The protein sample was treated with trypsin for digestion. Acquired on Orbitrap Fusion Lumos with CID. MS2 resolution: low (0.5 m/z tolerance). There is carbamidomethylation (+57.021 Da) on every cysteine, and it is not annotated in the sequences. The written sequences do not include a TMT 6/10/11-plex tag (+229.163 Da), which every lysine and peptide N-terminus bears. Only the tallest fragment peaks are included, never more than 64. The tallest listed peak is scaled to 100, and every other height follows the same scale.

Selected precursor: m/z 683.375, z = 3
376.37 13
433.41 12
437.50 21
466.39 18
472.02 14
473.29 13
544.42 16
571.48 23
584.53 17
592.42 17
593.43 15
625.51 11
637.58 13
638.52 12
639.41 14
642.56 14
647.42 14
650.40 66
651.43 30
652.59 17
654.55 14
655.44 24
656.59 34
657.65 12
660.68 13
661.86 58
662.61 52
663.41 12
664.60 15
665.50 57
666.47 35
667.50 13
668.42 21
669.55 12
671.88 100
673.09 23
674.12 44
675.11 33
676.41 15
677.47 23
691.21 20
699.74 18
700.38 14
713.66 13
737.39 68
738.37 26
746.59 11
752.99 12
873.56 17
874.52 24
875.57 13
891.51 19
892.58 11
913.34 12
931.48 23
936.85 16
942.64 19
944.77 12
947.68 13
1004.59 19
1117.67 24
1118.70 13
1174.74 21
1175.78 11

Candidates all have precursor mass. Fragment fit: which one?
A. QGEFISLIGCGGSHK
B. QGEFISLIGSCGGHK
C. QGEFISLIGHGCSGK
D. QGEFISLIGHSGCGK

Option D, QGEFISLIGHSGCGK. Totals of matched b and y ions: 13 for A, 12 for B, 15 for C and 18 for D.

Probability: 99%
Marked peaks:
- y1+, 376.37
- y2+, 433.41
- y4+, 650.40
- y5+, 737.39
- y7+, 931.48
- y7++, 466.39
- y12++, 752.99
- b3+, 544.42
- b6+, 891.51
- b7+, 1004.59
- b8+, 1117.67
- b9+, 1174.74
- b10++, 656.59
- b11++, 700.38
- b10-H2O++, 647.42
- y6+ or b6-NH3+, 874.52
- parent-H2O+++, 677.47
- y4+ iso1, 651.43
- y5+ iso1, 738.37
- b6+ iso1, 892.58
- b8+ iso1, 1118.70
- b9+ iso1, 1175.78